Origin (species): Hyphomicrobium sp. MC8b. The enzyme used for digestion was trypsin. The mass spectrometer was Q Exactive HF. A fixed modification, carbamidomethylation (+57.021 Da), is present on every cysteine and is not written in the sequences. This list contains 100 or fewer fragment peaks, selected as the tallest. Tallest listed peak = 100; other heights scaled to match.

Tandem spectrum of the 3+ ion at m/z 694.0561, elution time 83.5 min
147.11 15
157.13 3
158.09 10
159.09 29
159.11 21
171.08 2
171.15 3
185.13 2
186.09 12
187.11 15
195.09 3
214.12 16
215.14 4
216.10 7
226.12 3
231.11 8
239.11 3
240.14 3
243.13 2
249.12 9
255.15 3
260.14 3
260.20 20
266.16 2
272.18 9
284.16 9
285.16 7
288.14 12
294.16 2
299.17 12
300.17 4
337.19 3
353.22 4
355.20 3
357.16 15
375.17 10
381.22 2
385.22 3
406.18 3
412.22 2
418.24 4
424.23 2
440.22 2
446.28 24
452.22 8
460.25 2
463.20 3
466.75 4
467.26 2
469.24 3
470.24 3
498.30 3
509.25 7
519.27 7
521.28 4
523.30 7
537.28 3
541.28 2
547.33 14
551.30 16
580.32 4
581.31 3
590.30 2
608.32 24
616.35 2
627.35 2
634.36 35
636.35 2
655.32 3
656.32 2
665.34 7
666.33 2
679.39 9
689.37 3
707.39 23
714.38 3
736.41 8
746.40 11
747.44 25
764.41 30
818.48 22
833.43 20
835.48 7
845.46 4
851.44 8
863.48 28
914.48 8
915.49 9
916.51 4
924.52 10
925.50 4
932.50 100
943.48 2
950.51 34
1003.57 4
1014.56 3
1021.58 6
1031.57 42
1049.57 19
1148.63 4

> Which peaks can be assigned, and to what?
y1+	147.11
y2+	260.20
y3+	446.28
y4+	547.33
y5+	634.36
y6+	747.44
y7+	818.48
b2+	187.11
b6+	551.30
b7+	608.32
b8+	707.39
b9+	764.41
b10+	863.48
b11+	950.51
b12+	1049.57
b13+	1148.63
y5-H2O+	616.35
y8-NH3+	915.49
y9-NH3+	1014.56
b3-H2O+	226.12
b7-H2O+	590.30
b8-H2O+	689.37
b9-H2O+	746.40
b10-H2O+	845.46
b11-H2O++	466.75
a2+	159.11
a6+	523.30
a7+	580.32
a8+	679.39
a9+	736.41
a10+	835.48
a12+	1021.58
int(AL-CO)	157.13
int(NA-CO)	158.09
int(AL)	185.13
int(NA)	186.09
int(HG)	195.09
int(VN)	214.12
int(TW-CO)	260.14
int(WL-CO)	272.18
int(VNA)	285.16
int(TW)	288.14
int(HGV)	294.16
int(NAL)	299.17
int(WL)	300.17
int(STW-H2O)	357.16
int(STW)	375.17
immonium W	159.09

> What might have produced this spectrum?
VSGGLHGVGVSVVNALSTWLK
Assignment confidence: 0.99

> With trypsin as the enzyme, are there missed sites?
It has none.

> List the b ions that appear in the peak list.
b2, b6, b7, b8, b9, b10, b11, b12 and b13.

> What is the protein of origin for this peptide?
DNA gyrase subunit B (gyrB, A0A1I7MTM0, Hyphomicrobium facile), residues 125 to 145; the same sequence is also encoded elsewhere (other genes: 1).